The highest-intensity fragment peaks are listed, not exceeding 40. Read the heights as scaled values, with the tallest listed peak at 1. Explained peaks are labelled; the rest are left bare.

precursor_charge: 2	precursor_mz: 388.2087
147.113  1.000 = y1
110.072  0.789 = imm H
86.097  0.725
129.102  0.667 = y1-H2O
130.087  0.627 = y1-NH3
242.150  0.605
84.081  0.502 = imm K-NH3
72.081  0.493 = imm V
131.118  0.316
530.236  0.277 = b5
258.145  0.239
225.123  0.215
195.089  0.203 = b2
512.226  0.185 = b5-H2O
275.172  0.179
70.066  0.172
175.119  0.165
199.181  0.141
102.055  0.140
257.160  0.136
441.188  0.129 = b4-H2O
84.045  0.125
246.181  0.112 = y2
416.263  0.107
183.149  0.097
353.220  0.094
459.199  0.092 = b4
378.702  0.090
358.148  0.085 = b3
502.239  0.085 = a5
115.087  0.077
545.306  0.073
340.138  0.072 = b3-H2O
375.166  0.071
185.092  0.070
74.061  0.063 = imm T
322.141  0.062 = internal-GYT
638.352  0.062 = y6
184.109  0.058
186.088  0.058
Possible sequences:
1) HGYTAVK (confidence 0.99)
Mods: none | Elemental formula: C35H54N10O10 | Matched intensity: 58% | Bonds covered: 6 of 6 | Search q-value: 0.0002 | Organism: Caenorhabditis elegans | Neutral mass: 774.403 Da

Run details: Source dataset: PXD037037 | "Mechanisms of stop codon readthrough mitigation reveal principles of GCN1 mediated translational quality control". Species listed for the study: Caenorhabditis elegans and Homo sapiens. Digestion of the proteins employed trypsin. Run on Q Exactive HF, fragmented with HCD.